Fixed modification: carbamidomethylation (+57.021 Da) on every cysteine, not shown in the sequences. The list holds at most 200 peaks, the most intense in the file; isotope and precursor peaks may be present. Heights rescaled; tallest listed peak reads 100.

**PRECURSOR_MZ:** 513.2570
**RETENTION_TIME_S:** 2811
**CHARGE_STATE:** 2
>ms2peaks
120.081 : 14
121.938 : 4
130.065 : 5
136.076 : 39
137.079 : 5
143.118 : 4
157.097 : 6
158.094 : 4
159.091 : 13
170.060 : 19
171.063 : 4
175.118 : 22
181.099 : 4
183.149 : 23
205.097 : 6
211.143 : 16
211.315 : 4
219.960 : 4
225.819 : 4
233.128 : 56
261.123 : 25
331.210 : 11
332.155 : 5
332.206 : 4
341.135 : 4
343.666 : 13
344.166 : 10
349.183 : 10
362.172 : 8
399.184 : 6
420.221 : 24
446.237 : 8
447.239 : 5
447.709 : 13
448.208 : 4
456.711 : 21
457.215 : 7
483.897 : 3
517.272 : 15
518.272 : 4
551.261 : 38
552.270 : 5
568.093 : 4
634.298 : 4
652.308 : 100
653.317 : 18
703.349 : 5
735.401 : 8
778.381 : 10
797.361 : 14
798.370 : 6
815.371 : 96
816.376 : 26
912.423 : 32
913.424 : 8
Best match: LPYTMASSR
Probability correct: 0.99
Modifications: none
Elemental formula: C44H72N12O14S
Theoretical neutral mass: 1024.5012 Da
Intensity explained: 76%
Backbone bonds with an ion: 7 of 8
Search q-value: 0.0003
Precursor neutral mass: 1024.499 Da
Residues the ladder does not order: none
Peak annotations:
136.076 → immonium Y
137.079 → immonium Y M+1
158.094 → y1-NH3+
175.118 → y1+
183.149 → a2+
211.143 → b2+
233.128 → internal PY-CO
261.123 → internal PY
332.155 → y3-NH3+
349.183 → y3+
362.172 → internal PYT
399.184 → y7-H2O++
420.221 → y4+
447.709 → y8-H2O++
448.208 → y8-H2O++ M+1
456.711 → y8++
457.215 → y8++ M+1
551.261 → y5+
634.298 → y6-H2O+
652.308 → y6+
653.317 → y6+ M+1
797.361 → y7-H2O+
798.370 → y7-H2O+ M+1
815.371 → y7+
816.376 → y7+ M+1
912.423 → y8+
913.424 → y8+ M+1

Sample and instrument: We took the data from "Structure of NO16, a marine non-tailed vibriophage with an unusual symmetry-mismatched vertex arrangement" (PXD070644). The study's record names Vibrio anguillarum and Elsinorevirus NO16. Digestion of the proteins employed trypsin. Instrument: Orbitrap Exploris 240, HCD.